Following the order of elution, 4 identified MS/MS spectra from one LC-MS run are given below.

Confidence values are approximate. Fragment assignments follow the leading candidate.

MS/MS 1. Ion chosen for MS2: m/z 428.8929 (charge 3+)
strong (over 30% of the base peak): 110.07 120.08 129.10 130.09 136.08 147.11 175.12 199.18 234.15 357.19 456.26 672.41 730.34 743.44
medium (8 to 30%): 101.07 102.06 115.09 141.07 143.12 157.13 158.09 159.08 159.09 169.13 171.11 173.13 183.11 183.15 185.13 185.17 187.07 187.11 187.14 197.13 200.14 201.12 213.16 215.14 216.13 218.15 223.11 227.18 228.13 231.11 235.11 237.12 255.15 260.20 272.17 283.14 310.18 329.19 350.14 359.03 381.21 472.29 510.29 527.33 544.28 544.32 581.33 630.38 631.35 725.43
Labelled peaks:
147.11 y(1)
234.15 y(2)
381.21 y(3)
544.28 y(4)
730.34 y(6)
357.19 b(3)
456.26 b(4)
129.10 y(1)-H2O
130.09 y(1)-NH3
216.13 y(2)-H2O
329.19 a(3)
350.14 internal-GEY
102.06 immonium E
120.08 immonium F
136.08 immonium Y
Peptide call: RAEVVGEYFSK 0.98
Calculated mass: 1283.6510 Da; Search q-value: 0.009; Precursor neutral mass: 1283.657 Da

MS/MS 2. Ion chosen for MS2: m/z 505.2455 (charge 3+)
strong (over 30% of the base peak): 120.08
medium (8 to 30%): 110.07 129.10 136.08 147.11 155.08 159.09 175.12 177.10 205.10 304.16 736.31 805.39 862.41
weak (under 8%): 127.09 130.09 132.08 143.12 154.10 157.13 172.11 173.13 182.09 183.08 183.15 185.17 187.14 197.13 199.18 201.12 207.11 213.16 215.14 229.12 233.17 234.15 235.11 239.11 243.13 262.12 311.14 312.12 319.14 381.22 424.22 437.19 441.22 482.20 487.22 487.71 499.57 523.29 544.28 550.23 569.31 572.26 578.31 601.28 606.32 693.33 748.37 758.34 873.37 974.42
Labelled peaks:
175.12 y(1)
304.16 y(2)
441.22 y(3)
572.26 y(4)
758.34 y(5)
487.22 y(7)²⁺
693.33 y(11)²⁺
182.09 b(2)-H2O
183.08 b(2)-NH3
311.14 b(3)-H2O
312.12 b(3)-NH3
424.22 b(4)-H2O
523.29 b(5)-H2O
172.11 a(2)
499.57 p-NH3³⁺
110.07 immonium H
159.09 immonium W
Peptide call: QAELVTNWMHER 0.90
Calculated mass: 1512.7143 Da; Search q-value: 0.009; Precursor neutral mass: 1512.715 Da

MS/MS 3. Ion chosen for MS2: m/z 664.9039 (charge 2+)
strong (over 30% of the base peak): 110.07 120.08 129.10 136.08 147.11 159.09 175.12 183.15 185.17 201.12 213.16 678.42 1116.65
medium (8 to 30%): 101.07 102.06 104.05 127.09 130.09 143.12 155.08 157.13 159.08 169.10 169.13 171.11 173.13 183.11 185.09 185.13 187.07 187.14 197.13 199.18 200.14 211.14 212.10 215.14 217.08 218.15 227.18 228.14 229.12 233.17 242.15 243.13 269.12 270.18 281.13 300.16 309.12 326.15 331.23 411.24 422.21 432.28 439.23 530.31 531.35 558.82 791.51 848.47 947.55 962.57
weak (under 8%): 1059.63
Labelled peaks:
147.11 y(1)
218.15 y(2)
331.23 y(3)
432.28 y(4)
531.35 y(5)
678.42 y(6)
791.51 y(7)
962.57 y(9)
1059.63 y(10)
530.31 y(10)²⁺
1116.65 y(11)
558.82 y(11)²⁺
213.16 b(2)
270.18 b(3)
129.10 y(1)-H2O
130.09 y(1)-NH3
200.14 y(2)-H2O
201.12 y(2)-NH3
185.17 a(2)
127.09 internal-GP-CO
155.08 internal-GP
157.13 internal-LA-CO
185.13 internal-LA
187.14 internal-TL-CO
197.13 internal-TL-H2O
212.10 internal-GPG
215.14 internal-TL
228.14 internal-NI
269.12 internal-PGN
326.15 internal-GPGN
120.08 immonium F
Peptide call: IVGPGNIFVTLAK 0.99
Calculated mass: 1327.7864 Da; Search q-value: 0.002; Precursor neutral mass: 1327.793 Da

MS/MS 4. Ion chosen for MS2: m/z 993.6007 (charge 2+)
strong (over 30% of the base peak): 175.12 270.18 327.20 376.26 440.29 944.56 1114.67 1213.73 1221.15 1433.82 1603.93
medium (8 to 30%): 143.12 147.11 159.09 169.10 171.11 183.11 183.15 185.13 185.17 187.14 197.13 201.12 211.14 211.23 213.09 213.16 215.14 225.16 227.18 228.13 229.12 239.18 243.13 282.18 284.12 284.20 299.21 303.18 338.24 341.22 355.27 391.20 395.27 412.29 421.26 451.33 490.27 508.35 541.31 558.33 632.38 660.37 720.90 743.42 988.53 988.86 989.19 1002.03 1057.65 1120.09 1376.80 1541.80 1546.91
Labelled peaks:
175.12 y(1)
421.26 y(3)
944.56 y(8)
1057.65 y(9)
1114.67 y(10)
1213.73 y(11)
1376.80 y(12)
1433.82 y(13)
1546.91 y(14)
1603.93 y(15)
171.11 b(2)
270.18 b(3)
440.29 b(5)
143.12 a(2)
412.29 a(5)
183.15 internal-LP-CO
185.13 internal-LA
185.17 internal-VI-CO
211.14 internal-LP
213.16 internal-VI
215.14 internal-LE-CO
228.13 internal-GLG
243.13 internal-LE
282.18 internal-PLA
284.20 internal-IGL
327.20 internal-GVIG
341.22 internal-IGLG
391.20 internal-GLGY
395.27 internal-LPLA
Peptide call: IGVIGLGYVGLPLALEFVR 0.99
Calculated mass: 1985.1714 Da; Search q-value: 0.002; Precursor neutral mass: 1985.187 Da

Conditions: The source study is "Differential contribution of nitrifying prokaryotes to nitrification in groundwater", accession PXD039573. Experimental condition: material: groundwater filter biomass (0.2 µm); setting: karstic carbonate rock aquifer groundwater; extract: phenol-chloroform protein extract, in-gel tryptic digest. Digestion protease: trypsin. Which instrument and fragmentation? Q Exactive HF and HCD.